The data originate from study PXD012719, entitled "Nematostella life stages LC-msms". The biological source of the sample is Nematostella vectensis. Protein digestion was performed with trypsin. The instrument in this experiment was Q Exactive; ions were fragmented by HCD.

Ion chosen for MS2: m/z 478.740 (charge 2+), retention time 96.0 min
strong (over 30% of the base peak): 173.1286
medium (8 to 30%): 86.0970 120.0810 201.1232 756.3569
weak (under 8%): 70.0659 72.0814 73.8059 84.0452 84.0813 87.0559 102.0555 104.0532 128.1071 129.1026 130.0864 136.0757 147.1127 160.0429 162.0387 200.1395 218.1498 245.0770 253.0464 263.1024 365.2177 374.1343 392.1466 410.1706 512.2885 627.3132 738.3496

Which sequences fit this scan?
SLEDFFAK, 99%

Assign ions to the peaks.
[(84.0452, "Imm-E-H2O"), (84.0813, "Imm-K-NH3"), (86.0970, "Imm-L/I"), (102.0555, "Imm-E"), (120.0810, "Imm-F"), (129.1026, "y1-H2O"), (130.0864, "y1-NH3"), (147.1127, "y1"), (173.1286, "a2"), (200.1395, "y2-H2O"), (201.1232, "b2"), (218.1498, "y2"), (245.0770, "internal ED"), (263.1024, "internal DF"), (365.2177, "y3"), (374.1343, "internal EDF-H2O"), (392.1466, "internal EDF"), (410.1706, "internal DFF"), (512.2885, "y4"), (627.3132, "y5"), (738.3496, "y6-H2O"), (756.3569, "y6")]